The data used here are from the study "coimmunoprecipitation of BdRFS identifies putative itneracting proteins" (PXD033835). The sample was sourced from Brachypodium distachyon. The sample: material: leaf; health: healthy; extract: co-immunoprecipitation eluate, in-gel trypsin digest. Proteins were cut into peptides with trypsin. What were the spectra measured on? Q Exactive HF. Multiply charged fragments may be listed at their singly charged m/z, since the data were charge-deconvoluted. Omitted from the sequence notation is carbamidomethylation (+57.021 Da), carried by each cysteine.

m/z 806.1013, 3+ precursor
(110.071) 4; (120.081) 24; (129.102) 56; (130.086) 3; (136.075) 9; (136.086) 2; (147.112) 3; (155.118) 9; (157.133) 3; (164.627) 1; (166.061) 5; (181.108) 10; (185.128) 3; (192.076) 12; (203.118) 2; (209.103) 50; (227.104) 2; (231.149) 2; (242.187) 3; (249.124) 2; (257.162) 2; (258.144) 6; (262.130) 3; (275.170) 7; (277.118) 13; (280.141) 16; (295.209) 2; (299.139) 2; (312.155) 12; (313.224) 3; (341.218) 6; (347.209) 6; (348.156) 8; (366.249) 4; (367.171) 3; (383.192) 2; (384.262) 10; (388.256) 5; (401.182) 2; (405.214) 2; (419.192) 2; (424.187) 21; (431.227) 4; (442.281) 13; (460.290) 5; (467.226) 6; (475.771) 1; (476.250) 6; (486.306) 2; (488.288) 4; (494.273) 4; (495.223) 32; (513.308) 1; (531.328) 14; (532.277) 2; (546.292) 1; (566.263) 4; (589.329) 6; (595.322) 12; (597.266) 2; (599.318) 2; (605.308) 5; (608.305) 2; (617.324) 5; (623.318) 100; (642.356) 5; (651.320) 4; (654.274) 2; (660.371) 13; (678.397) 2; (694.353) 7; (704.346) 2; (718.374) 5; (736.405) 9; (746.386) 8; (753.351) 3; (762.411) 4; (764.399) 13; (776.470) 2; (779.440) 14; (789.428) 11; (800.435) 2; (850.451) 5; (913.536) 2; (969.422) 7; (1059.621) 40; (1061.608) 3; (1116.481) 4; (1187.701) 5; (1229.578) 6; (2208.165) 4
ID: AHASTEGVTN(+0.98)FLKPSVAGFLLQK (98%)
Formula: C110H174N28O33; Cleavages seen: 14 of 22; Source protein: Phosphoglycerate kinase (LOC100831948, I1HI25); Precursor neutral mass: 2415.282 Da
Fragment matches: 147.112 y1 | 275.170 y2 | 388.256 y3 | 776.470 y7 | 1059.621 y10 | 1187.701 y11 | 2208.165 y21 | 209.103 b2 | 280.141 b3 | 367.171 b4 | 597.266 b6 | 299.139 b6++ | 654.274 b7 | 753.351 b8 | 969.422 b10 | 1116.481 b11 | 1229.578 b12 | 129.102 y1-H2O | 130.086 y1-NH3 | 257.162 y2-H2O | 258.144 y2-NH3 | 262.130 b3-H2O | 181.108 a2 | 800.435 precursor-NH3+++ | 486.306 internal FLKP | 110.071 immonium H | 120.081 immonium F